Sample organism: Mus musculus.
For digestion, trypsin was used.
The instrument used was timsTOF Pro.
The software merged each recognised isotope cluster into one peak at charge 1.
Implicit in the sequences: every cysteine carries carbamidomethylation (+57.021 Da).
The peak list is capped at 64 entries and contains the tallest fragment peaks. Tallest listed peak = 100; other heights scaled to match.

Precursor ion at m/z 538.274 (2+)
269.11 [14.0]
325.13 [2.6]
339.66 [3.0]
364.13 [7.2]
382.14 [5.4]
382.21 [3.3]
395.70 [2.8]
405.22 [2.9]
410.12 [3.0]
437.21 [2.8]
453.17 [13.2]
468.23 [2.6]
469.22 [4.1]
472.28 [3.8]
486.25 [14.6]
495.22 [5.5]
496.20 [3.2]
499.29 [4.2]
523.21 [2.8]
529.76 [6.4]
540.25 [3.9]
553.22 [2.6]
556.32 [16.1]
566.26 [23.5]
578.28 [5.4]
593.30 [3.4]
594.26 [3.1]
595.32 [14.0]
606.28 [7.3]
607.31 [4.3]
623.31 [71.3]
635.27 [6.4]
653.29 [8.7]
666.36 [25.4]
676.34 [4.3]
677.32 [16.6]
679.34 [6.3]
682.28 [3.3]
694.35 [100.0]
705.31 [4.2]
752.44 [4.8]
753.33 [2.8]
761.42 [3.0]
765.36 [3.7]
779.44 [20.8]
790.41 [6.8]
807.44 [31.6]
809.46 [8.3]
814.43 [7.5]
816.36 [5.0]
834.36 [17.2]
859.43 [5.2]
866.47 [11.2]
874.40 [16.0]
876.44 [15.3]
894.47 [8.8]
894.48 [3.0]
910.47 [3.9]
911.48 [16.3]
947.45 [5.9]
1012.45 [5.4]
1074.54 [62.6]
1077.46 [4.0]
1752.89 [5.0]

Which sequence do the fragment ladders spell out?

The precursor m/z of 538.274 at charge 2+ translates to a neutral mass of 1074.533 Da.

Reading from the C-terminal end, the y series starts at water plus a proton (19.018):
y2 269.11: +250.09 = a gap consistent with S + Y
y(n) 705.31: +436.20 = a gap of unknown composition
y(n) 834.36: +129.05 = E
y(n) 947.45: +113.09 = L/I
Delta (MH+ - last y): 128.09 = K

b series (read from the N-terminus; start 1.007, a proton):
b(n) 486.25: +485.24 = a gap of unknown composition
b(n) 623.31: +137.06 = H
b(n) 694.35: +71.04 = A
b(n) 807.44: +113.09 = L/I
b(n) 894.47: +87.03 = S
From the last b ion to the whole peptide (MH+, less water): 163.06 = Y

Between the cleavages of b 486.25 and y 705.31, by the precursor mass: 115.01 = D

Sequence matched: KIEDHAISY (theoretical mass 1074.535 Da). Note that the steps do not separate L from I.

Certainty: very high, 99%
Fragment ions:
| m/z | ion |
|---|---|
| 694.35 | b6 |
| 623.31 | b5 |
| 807.44 | b7 |
| 666.36 | a6 |
| 779.44 | a7 |
| 834.36 | y7 |
| 677.32 | b6-NH3 |
| 876.44 | b8-H2O |
| 486.25 | b4 |
| 269.11 | y2 |
| 595.32 | a5 |
| 453.17 | int. EDHA |
| 866.47 | a8 |
| 894.47 | b8 |
| 606.28 | b5-NH3 |
| 364.13 | int. EDH-H2O |
| 790.41 | b7-NH3 |
| 529.76 | p-NH3++ |
| 947.45 | y8 |
| 495.22 | int. IEDH |
| 382.14 | int. EDH |
| 816.36 | y7-H2O |
| 676.34 | b6-H2O |
| 705.31 | y6 |
| 469.22 | b4-NH3 |
| 437.21 | int. DHAI |
| 395.70 | b7-NH3++ |